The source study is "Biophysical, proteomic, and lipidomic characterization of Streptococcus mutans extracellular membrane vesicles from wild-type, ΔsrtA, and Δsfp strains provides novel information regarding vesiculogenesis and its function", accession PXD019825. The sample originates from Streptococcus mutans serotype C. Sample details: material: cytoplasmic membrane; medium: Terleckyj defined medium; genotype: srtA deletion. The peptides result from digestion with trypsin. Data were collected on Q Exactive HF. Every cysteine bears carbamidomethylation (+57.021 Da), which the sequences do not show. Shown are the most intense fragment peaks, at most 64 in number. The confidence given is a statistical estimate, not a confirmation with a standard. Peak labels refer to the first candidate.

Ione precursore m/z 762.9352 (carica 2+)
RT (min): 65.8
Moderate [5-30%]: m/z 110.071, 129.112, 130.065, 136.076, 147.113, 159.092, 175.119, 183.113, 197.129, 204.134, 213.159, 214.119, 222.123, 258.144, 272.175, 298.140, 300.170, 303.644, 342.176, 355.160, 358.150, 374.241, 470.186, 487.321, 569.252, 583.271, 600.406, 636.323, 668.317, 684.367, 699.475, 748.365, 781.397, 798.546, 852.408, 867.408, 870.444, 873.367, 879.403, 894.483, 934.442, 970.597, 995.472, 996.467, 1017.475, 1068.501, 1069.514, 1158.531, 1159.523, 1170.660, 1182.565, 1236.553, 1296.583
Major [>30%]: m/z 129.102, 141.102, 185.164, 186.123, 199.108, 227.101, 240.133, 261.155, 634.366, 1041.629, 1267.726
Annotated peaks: 147.113 -> y1, 204.134 -> y2, 261.155 -> y3, 374.241 -> y4, 487.321 -> y5, 600.406 -> y6, 699.475 -> y7, 798.546 -> y8, 970.597 -> y10, 1041.629 -> y11, 1170.660 -> y12, 1267.726 -> y13, 634.366 -> y13 2+, 258.144 -> b2, 129.102 -> y1-H2O, 186.123 -> y2-H2O, 240.133 -> b2-H2O, 355.160 -> b7-H2O 2+, 298.140 -> int(PEA), 470.186 -> int(PEAGD), 569.252 -> int(PEAGDV)
ID: EKPEAGDVVILLGGK
Confidence in the match: 99%
Other candidates: -
Elemental formula: C68H117N17O22
Calculated monoisotopic mass: 1523.8559 Da
Precursor mass error: -0.0 ppm
Bond coverage: 12 of 14
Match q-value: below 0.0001
Protein's organism: Streptococcus mutans
Order taken from the database: E1-K2, G6-D7